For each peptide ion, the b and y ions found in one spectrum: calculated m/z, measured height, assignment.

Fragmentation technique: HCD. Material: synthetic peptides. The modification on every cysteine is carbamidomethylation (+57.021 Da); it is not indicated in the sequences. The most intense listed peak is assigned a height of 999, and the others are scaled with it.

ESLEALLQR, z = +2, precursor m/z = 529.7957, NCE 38
	175.119 (280) "y1"
	217.082 (140) "b2"
	303.178 (230) "y2"
	330.166 (50) "b3"
	416.262 (470) "y3"
	529.346 (529) "y4"
	600.383 (999) "y5"
	729.425 (669) "y6"
	842.509 (180) "y7"
	929.541 (50) "y8"

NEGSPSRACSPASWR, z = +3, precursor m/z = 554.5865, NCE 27
	244.093 (150) "b2"
	301.114 (30) "b3"
	308.664 (40) "y5++"
	388.146 (30) "b4"
	448.230 (10) "y3"
	545.764 (10) "y9++"
	589.280 (30) "y10++"
	616.320 (70) "y5"
	637.807 (480) "y11++"
	681.323 (120) "y12++"
	703.352 (20) "y6"
	709.833 (999) "y13++"
	774.355 (60) "y14++"

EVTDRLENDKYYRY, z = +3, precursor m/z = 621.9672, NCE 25
	396.706 (166) "y5++"
	664.309 (500) "y4"
	818.392 (999) "y12++"

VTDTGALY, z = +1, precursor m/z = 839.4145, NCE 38
	182.081 (999) "y1"
	201.123 (937) "b2"
	295.165 (874) "y2"
	316.150 (500) "b3"
	417.198 (156) "b4"
	474.219 (281) "b5"
	524.271 (219) "y5"
	545.257 (375) "b6"

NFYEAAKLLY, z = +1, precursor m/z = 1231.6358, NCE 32
	262.119 (729) "b2"
	295.165 (70) "y2"
	425.182 (999) "b3"
	536.344 (410) "y4"
	554.225 (709) "b4"
	607.381 (140) "y5"
	625.262 (689) "b5"
	678.419 (90) "y6"
	696.299 (569) "b6"
	824.394 (160) "b7"
	937.478 (709) "b8"
	1050.562 (90) "b9"

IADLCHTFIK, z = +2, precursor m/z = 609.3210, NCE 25
	147.113 (320) "y1"
	185.128 (330) "b2"
	260.197 (110) "y2"
	300.155 (420) "b3"
	403.205 (30) "y6++"
	407.265 (90) "y3"
	413.239 (50) "b4"
	459.747 (230) "y7++"
	479.726 (30) "b8++"
	508.313 (140) "y4"
	517.260 (729) "y8++"
	552.779 (999) "y9++"
	573.270 (30) "b5"
	645.372 (190) "y5"
	710.329 (60) "b6"
	805.403 (340) "y6"
	811.377 (50) "b7"
	918.487 (190) "y7"
	958.445 (150) "b8"
	1033.514 (470) "y8"
	1071.529 (180) "b9"
	1104.551 (180) "y9"